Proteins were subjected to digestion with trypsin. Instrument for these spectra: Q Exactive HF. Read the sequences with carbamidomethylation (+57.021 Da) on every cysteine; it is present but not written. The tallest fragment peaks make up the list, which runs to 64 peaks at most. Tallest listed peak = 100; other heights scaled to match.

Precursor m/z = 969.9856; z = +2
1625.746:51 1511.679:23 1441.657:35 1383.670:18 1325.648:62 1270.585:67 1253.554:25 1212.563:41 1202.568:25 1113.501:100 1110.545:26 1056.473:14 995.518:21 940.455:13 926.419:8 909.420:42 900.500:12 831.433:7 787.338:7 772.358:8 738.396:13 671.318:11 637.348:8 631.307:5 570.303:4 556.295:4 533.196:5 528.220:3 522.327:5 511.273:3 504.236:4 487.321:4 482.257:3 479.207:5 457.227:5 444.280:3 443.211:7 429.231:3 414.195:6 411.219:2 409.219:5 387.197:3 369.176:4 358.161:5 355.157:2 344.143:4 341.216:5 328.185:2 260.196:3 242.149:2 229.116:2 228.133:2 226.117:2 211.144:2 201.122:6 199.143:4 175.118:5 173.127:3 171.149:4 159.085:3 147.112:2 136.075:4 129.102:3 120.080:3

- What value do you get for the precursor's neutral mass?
  It is 1937.957 Da, since (m/z − 1.00728) × 2 gives that value.

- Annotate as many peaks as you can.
  * 120.080 = F immonium
* 136.075 = Y immonium
* 173.127 = a2
* 175.118 = y1
* 201.122 = b2
* 228.133 = internal-LN
* 229.116 = internal-DL
* 341.216 = internal-LLN
* 409.219 = y3
* 411.219 = b4-NH3
* 414.195 = internal-LNAD
* 482.257 = b5-NH3
* 671.318 = y5
* 772.358 = y6
* 909.420 = y7
* 1056.473 = y8
* 1113.501 = y9
* 1212.563 = y10
* 1325.648 = y11
* 1625.746 = y14

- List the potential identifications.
  #1 SLLNADLVGFHTFDYAR [0.98]
Likely also present: VVEDLLCDSAVTDYVIK, charge 2, m/z 969.99; its peaks: y1 147.112, b2 199.143, y2 260.196, b3 328.185, b4 443.211, y4 522.327, b5 556.295, y5 637.348, y6 738.396, y11 1270.585, y12 1383.670